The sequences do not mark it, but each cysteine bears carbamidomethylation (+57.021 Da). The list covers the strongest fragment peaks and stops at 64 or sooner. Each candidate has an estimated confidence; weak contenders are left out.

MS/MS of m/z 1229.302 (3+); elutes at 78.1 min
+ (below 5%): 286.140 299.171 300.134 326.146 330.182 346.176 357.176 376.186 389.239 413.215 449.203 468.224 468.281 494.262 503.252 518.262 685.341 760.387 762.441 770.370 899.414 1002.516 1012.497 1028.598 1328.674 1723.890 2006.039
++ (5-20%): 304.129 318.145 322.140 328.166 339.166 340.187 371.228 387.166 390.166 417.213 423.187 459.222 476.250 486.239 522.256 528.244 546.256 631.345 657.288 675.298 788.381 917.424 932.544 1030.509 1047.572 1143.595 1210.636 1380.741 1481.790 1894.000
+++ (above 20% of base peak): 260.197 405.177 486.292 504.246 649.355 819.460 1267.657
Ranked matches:
1. SSFTVPTFAEEIELIQGLNQTLGYDIGLYPEIK (confidence 99%)
Chemical formula: C170H261N37O54
Monoisotopic mass: 3684.8815 Da
Share of listed intensity explained: 74%
Cleavages seen: 17 of 32
Protein match: glycerophosphodiester phosphodiesterase (glpQ, B6EMY9)
Location: 134-166
Taxon: Aliivibrio salmonicida
Identified fragments: {"y2": 260.197, "internal DIG": 286.140, "internal IQG": 299.171, "b3-H2O": 304.129, "b3": 322.140, "internal PTF-H2O": 328.166, "internal PEI": 340.187, "internal PTF": 346.176, "y3-H2O": 371.228, "y3": 389.239, "internal YPE": 390.166, "b4-H2O": 405.177, "internal QGLN": 413.215, "internal PTFA": 417.213, "b4": 423.187, "internal TFAE": 449.203, "y4-H2O": 468.281, "y4": 486.292, "a5": 494.262, "internal LYPE": 503.252, "b5-H2O": 504.246, "b5": 522.256, "internal PTFAE": 546.256, "y5-H2O": 631.345, "y5": 649.355, "internal PTFAEE": 675.298, "y6": 762.441, "y7": 819.460, "y8": 932.544, "y9": 1047.572, "y10": 1210.636, "y11": 1267.657, "y12": 1380.741, "y13": 1481.790, "y15": 1723.890, "y17": 1894.000}

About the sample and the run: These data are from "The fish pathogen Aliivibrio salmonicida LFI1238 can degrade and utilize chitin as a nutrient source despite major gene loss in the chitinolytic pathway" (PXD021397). Source organism: Aliivibrio salmonicida LFI1238. Sample conditions: strain: LFI1238; medium: minimal medium with 1% beta-chitin as sole carbon source; time: mid-exponential phase. Enzyme: trypsin. Acquisition details: instrument Q Exactive, fragmentation HCD.